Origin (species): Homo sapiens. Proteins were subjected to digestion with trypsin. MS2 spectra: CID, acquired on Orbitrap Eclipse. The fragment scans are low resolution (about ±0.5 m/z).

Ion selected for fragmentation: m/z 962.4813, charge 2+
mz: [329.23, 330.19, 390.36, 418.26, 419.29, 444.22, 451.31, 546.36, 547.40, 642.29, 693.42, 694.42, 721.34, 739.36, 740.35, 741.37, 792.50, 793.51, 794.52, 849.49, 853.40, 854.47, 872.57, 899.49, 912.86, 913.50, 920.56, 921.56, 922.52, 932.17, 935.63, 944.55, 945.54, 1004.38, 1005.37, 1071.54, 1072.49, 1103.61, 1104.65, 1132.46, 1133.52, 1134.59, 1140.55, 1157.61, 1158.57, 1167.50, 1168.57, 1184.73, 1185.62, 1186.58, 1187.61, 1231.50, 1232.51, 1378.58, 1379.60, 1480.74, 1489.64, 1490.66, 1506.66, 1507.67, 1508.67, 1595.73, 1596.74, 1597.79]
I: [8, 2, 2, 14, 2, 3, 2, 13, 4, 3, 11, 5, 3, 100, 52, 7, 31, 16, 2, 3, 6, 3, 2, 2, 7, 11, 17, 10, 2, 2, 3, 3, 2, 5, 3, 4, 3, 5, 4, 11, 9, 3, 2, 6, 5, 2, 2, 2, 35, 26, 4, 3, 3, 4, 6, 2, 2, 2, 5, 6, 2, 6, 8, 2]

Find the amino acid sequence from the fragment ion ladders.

Precursor (2+) at m/z 962.4813: neutral mass 1922.948 Da.

In the y series, reading runs from the C-terminus and begins at water plus a proton (19.018):
y? 329.23: +310.21 = a gap that fits F + Y, or M(+15.99) + Y (order open)
y? 444.22: +114.99 = D
y? 642.29: +198.07 = a gap that fits P + T, or V + V (order open)
y? 739.36: +97.07 = P
y? 853.40: +114.04 = N
y? 1004.38: +150.98 = a gap, not read here
y? 1132.46: +128.08 = a gap that fits Q, or A + G (order open)
y? 1231.50: +99.04 = V
y? 1378.58: +147.08 = F
y? 1506.66: +128.08 = Q
What remains between the final y ion and the whole peptide (MH+)? 417.30 = L/I with the terminal +304.21

The b ions, taken from the N-terminus, build up from a proton (1.007):
b1 418.26: +417.25 = L/I with the terminal +304.21
b2 546.36: +128.10 = Q
b3 693.42: +147.06 = F
b4 792.50: +99.08 = V
b5 849.49: +56.99 = G
b6 920.56: +71.07 = A
b? 1071.54: +150.98 = a gap, not read here
b? 1185.62: +114.08 = N
b? 1379.60: +193.98 = a gap that fits G + H, or P + P (order open)
b? 1480.74: +101.14 = T
b? 1595.73: +114.99 = D
Remaining mass between the last b ion and MH+ - H2O: 310.21 = a gap that fits F + Y, or M(+15.99) + Y (order open)

Given the precursor mass, the b ion at 1379.60 and the y ion at 642.29 break bonds that are 96.93 apart: P

These singly charged ions give only part of the sequence: (tmtpro)-LQFVGA[150.98]NPPTD[310.21]. Leu and Ile weigh the same, so both are written L.

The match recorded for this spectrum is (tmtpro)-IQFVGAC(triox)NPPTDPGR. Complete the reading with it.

C(triox) weighs 150.994, for the gap of 150.98.
PGR weighs 310.175, for the gap of 310.21.
Its calculated mass is 1922.948 Da, and the precursor gives 1922.948.

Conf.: 0.90
Peak assignments:
329.23,y3
444.22,y4
642.29,y6
739.36,y7
853.40,y8
1004.38,y9
1132.46,y11
1231.50,y12
1378.58,y13
1506.66,y14
418.26,b1
546.36,b2
693.42,b3
792.50,b4
849.49,b5
920.56,b6
1071.54,b7
1185.62,b8
1379.60,b10
1480.74,b11
1595.73,b12
721.34,y7-H2O
1489.64,y14-NH3
1167.50,b8-H2O
390.36,a1
1157.61,a8
419.29,b1 isotope
547.40,b2 isotope
694.42,b3 isotope
740.35,y7 isotope
793.51,b4 isotope
854.47,y8 isotope
921.56,b6 isotope
1005.37,y9 isotope
1072.49,b7 isotope
1133.52,y11 isotope
1186.58,b8 isotope
1232.51,y12 isotope
1507.67,y14 isotope